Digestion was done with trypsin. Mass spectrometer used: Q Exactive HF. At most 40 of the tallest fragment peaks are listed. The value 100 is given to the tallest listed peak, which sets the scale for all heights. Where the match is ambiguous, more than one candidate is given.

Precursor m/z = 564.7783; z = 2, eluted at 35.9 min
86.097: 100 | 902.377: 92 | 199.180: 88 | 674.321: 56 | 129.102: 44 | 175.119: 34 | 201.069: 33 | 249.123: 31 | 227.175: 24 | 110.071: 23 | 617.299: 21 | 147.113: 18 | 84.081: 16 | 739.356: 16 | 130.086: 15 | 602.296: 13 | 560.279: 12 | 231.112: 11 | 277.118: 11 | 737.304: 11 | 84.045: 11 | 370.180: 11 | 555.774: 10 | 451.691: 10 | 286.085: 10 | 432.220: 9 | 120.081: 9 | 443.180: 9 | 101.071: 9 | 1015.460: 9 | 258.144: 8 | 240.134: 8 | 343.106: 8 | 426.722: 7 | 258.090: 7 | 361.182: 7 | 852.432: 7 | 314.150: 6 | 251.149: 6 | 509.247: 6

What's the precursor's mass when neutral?
1127.542 Da [(m/z − 1.00728) × 2].

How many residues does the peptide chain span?
Length: 11 residues.

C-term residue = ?
It is arginine (R).

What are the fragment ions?
86.097 imm. L/I, 175.119 y1, 199.180 a2, 227.175 b2, 258.090 C[+125.0477]G-CO internal, 286.085 C[+125.0477]G internal, 343.106 C[+125.0477]GG internal, 361.182 y3, 432.220 y4, 443.180 y9-NH3(2+), 451.691 y9(2+), 555.774 precursor-H2O(2+), 560.279 y6, 617.299 y7, 674.321 y8, 902.377 y9, 1015.460 y10

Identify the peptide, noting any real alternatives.
1) LLC[+125.0477]GGGAAADR [99%]

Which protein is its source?
Aldehyde dehydrogenase, mitochondrial (Aldh2, P11884), residues 386 to 396.